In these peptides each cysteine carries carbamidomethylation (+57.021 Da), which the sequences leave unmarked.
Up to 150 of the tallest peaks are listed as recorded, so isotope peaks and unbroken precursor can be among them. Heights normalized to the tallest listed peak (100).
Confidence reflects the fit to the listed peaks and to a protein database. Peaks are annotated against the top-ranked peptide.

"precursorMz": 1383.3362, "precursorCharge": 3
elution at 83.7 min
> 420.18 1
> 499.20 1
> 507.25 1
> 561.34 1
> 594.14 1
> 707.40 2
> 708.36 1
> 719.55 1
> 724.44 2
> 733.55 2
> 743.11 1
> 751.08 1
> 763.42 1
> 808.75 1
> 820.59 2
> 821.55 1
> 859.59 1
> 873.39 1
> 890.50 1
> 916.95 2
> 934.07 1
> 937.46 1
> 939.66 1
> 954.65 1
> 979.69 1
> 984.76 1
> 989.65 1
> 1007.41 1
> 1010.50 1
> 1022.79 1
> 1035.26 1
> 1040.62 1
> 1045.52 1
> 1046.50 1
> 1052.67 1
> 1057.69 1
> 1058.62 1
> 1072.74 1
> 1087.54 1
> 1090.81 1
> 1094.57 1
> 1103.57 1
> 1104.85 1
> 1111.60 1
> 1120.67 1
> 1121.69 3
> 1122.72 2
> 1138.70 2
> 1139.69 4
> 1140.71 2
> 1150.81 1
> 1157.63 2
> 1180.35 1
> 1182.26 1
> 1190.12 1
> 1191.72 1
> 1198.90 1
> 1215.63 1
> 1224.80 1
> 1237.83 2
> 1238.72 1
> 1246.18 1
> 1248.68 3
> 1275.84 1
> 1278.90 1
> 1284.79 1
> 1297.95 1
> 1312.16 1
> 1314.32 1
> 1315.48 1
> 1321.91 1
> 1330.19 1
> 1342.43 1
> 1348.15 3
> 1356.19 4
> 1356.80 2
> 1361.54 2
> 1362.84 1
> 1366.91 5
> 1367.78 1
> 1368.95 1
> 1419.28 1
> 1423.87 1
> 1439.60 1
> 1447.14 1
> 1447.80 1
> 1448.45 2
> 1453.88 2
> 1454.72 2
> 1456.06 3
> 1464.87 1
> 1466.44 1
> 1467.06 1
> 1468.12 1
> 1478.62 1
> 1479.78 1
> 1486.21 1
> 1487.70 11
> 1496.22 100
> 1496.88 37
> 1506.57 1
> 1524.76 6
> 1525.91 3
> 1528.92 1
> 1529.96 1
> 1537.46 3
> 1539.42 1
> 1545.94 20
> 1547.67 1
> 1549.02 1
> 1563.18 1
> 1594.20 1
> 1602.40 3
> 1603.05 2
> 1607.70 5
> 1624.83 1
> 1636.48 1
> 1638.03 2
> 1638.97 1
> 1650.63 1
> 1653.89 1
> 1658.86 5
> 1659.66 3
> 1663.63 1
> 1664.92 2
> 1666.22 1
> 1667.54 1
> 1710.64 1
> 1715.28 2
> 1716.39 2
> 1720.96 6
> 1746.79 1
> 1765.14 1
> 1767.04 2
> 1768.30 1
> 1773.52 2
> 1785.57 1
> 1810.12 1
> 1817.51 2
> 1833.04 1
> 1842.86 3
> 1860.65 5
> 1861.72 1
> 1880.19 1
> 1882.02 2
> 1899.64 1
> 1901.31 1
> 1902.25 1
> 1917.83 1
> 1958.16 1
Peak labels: 1366.91 y_13, 1524.76 y_15, 1638.03 y_16, 1767.04 y_17, 1248.68 y_23++, 1496.22 y_29++, 1545.94 y_30++, 1602.40 y_31++, 1716.39 y_33++, 1773.52 y_34++, 1860.65 y_36++, 1157.63 b_11, 1664.92 b_32++, 1487.70 y_29-H2O++, 1139.69 b_11-H2O, 1140.71 b_11-H2O iso1, 1367.78 y_13 iso1, 1525.91 y_15 iso1, 1638.97 y_16 iso1
Proposed sequence: ANQN[Deamidated]SSNDLLVPGAAQAIDQ[Deamidated]MKLEIASEFGVNLGADTTSR
Posterior probability: 0.20
Next best: ANQ[Deamidated]NSSNDLLVPGAAQAIDQ[Deamidated]MKLEIASEFGVNLGADTTSR, 0.15; AN[Deamidated]QNSSNDLLVPGAAQAIDQ[Deamidated]MKLEIASEFGVNLGADTTSR, 0.15; ANQNSSN[Deamidated]DLLVPGAAQAIDQ[Deamidated]MKLEIASEFGVNLGADTTSR, 0.15; something else, 0.35
Neutral mass: 4146.987 Da

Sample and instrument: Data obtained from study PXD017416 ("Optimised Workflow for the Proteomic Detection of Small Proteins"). The sample is from Bacillus subtilis subsp. subtilis str. 168. Experimental condition: strain: 168 trp+; material: cells (intracellular proteins); extract: Arg-C digest; method: LTQ Orbitrap Elite, CID. Precursors were fragmented using CID. Fragment tolerance: 0.5 m/z.